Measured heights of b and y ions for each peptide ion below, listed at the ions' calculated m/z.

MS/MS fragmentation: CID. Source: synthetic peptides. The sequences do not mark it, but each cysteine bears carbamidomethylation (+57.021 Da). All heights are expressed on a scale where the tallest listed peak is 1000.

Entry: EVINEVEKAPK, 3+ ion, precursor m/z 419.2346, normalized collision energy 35
-----
mz[147.113]=2 = y1
mz[158.105]=1 = y3++
mz[222.152]=11 = y4++
mz[229.118]=8 = b2
mz[244.166]=14 = y2
mz[286.674]=9 = y5++
mz[315.203]=5 = y3
mz[336.208]=74 = y6++
mz[342.202]=1 = b3
mz[400.729]=129 = y7++
mz[443.298]=1 = y4
mz[456.245]=1 = b4
mz[457.751]=1000 = y8++
mz[471.251]=1 = b8++
mz[506.769]=4 = b9++
mz[514.293]=414 = y9++
mz[555.295]=2 = b10++
mz[563.827]=4 = y10++
mz[572.340]=18 = y5
mz[585.288]=1 = b5
mz[800.451]=1 = y7
mz[813.399]=1 = b7
-----

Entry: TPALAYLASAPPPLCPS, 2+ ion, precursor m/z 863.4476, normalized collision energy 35
-----
mz[270.145]=1 = b3
mz[363.133]=24 = y3
mz[383.229]=4 = b4
mz[454.266]=5 = b5
mz[476.217]=1 = y4
mz[573.270]=8 = y5
mz[617.329]=14 = b6
mz[670.323]=31 = y6
mz[730.413]=48 = b7
mz[767.376]=1000 = y7
mz[801.451]=63 = b8
mz[838.413]=61 = y8
mz[888.483]=24 = b9
mz[925.445]=55 = y9
mz[959.520]=420 = b10
mz[996.482]=50 = y10
mz[1056.572]=17 = b11
mz[1109.566]=19 = y11
mz[1153.625]=5 = b12
mz[1250.678]=1 = b13
mz[1272.629]=7 = y12
mz[1343.666]=5 = y13
mz[1363.762]=35 = b14
mz[1456.750]=2 = y14
mz[1523.793]=115 = b15
mz[1527.788]=1 = y15
-----

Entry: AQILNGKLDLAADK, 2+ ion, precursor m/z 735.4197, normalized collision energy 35
-----
mz[262.140]=142 = y2
mz[313.187]=348 = b3
mz[333.177]=153 = y3
mz[363.219]=10 = b7++
mz[373.208]=13 = y7++
mz[404.214]=174 = y4
mz[426.271]=91 = b4
mz[477.274]=4 = b9++
mz[517.298]=603 = y5
mz[522.788]=109 = y10++
mz[540.314]=47 = b5
mz[569.335]=31 = b11++
mz[579.330]=350 = y11++
mz[597.336]=63 = b6
mz[632.325]=189 = y6
mz[635.872]=1000 = y12++
mz[662.367]=72 = b13++
mz[699.901]=112 = y13++
mz[745.409]=250 = y7
mz[838.515]=131 = b8
mz[873.504]=131 = y8
mz[930.525]=656 = y9
mz[953.541]=537 = b9
mz[1044.568]=968 = y10
mz[1066.625]=144 = b10
mz[1137.663]=146 = b11
mz[1157.652]=678 = y11
mz[1208.700]=192 = b12
mz[1270.737]=290 = y12
mz[1323.727]=289 = b13
-----

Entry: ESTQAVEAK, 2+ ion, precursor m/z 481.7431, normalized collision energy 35
-----
mz[147.113]=59 = y1
mz[217.082]=16 = b2
mz[218.150]=182 = y2
mz[259.153]=9 = y5++
mz[318.130]=27 = b3
mz[347.193]=1000 = y3
mz[373.706]=57 = y7++
mz[417.222]=46 = y8++
mz[446.188]=452 = b4
mz[446.261]=452 = y4
mz[517.225]=477 = b5
mz[517.298]=477 = y5
mz[616.294]=185 = b6
mz[645.357]=28 = y6
mz[745.336]=39 = b7
mz[746.404]=54 = y7
mz[816.373]=11 = b8
mz[833.436]=47 = y8
-----

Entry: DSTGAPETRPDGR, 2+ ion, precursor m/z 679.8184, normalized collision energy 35
-----
mz[203.066]=1 = b2
mz[232.140]=285 = y2
mz[304.114]=1 = b3
mz[347.167]=2 = y3
mz[351.188]=50 = y6++
mz[361.135]=4 = b4
mz[432.173]=26 = b5
mz[444.220]=49 = y4
mz[458.212]=1 = b9++
mz[464.236]=46 = y8++
mz[499.754]=22 = y9++
mz[528.265]=27 = y10++
mz[529.225]=1 = b6
mz[578.789]=32 = y11++
mz[592.763]=3 = b12++
mz[600.321]=20 = y5
mz[622.305]=1000 = y12++
mz[658.268]=38 = b7
mz[701.369]=52 = y6
mz[759.316]=2 = b8
mz[830.411]=1 = y7
mz[915.417]=44 = b9
mz[927.464]=29 = y8
mz[998.501]=2 = y9
mz[1012.469]=130 = b10
mz[1055.523]=7 = y10
mz[1127.496]=516 = b11
mz[1184.518]=9 = b12
-----

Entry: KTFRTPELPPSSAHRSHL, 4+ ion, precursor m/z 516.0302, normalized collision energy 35
-----
mz[171.436]=4 = y4+++
mz[178.445]=1 = b4+++
mz[178.600]=1 = y3++
mz[189.113]=4 = b3++
mz[212.127]=12 = b5+++
mz[217.122]=3 = y5+++
mz[230.150]=11 = b2
mz[256.651]=4 = y4++
mz[267.163]=5 = b4++
mz[269.161]=26 = y2
mz[269.812]=9 = y7+++
mz[287.492]=7 = b7+++
mz[325.180]=71 = y5++
mz[325.187]=71 = b8+++
mz[331.174]=10 = y9+++
mz[356.193]=25 = y3
mz[357.538]=31 = b9+++
mz[360.699]=35 = y6++
mz[363.525]=184 = y10+++
mz[366.214]=15 = b6++
mz[377.218]=8 = b3
mz[389.889]=10 = b10+++
mz[401.219]=30 = y11+++
mz[404.215]=70 = y7++
mz[430.735]=71 = b7++
mz[444.234]=31 = y12+++
mz[447.731]=25 = y8++
mz[447.910]=25 = b12+++
mz[476.585]=77 = y13+++
mz[487.277]=97 = b8++
mz[496.257]=213 = y9++
mz[510.267]=54 = y14+++
mz[512.294]=9 = y4
mz[533.319]=11 = b4
mz[535.803]=107 = b9++
mz[544.783]=689 = y10++
mz[562.301]=39 = y15+++
mz[569.309]=39 = b15+++
mz[584.330]=20 = b10++
mz[598.320]=42 = b16+++
mz[601.325]=119 = y11++
mz[611.324]=204 = y16+++
mz[627.846]=29 = b11++
mz[634.367]=48 = b5
mz[644.006]=536 = b17+++
mz[645.006]=1000 = y17+++
mz[649.353]=152 = y5
mz[665.847]=38 = y12++
mz[671.362]=38 = b12++
mz[714.373]=60 = y13++
mz[720.390]=24 = y6
mz[731.420]=19 = b6
mz[764.897]=13 = y14++
mz[775.410]=9 = b14++
mz[807.422]=27 = y7
mz[853.460]=5 = b15++
mz[860.462]=30 = b7
mz[894.454]=22 = y8
mz[916.482]=5 = y16++
mz[965.506]=1 = b17++
mz[973.547]=38 = b8
mz[991.507]=51 = y9
mz[1070.599]=2 = b9
mz[1088.560]=8 = y10
mz[1254.684]=1 = b11
mz[1549.812]=1 = b14
-----

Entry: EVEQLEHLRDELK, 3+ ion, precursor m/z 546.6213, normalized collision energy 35
-----
mz[195.123]=8 = y3++
mz[229.118]=34 = b2
mz[252.637]=4 = y4++
mz[260.197]=444 = y2
mz[358.161]=46 = b3
mz[387.229]=38 = y6++
mz[389.239]=55 = y3
mz[433.206]=30 = b7++
mz[455.759]=236 = y7++
mz[486.219]=29 = b4
mz[489.748]=60 = b8++
mz[504.266]=70 = y4
mz[520.280]=1000 = y8++
mz[567.799]=59 = b9++
mz[576.822]=173 = y9++
mz[599.304]=32 = b5
mz[625.312]=58 = b10++
mz[640.852]=230 = y10++
mz[660.367]=18 = y5
mz[689.833]=580 = b11++
mz[705.373]=568 = y11++
mz[728.346]=48 = b6
mz[746.376]=133 = b12++
mz[754.907]=53 = y12++
mz[773.452]=11 = y6
mz[865.405]=16 = b7
mz[910.510]=5 = y7
mz[978.489]=19 = b8
mz[1039.553]=4 = y8
-----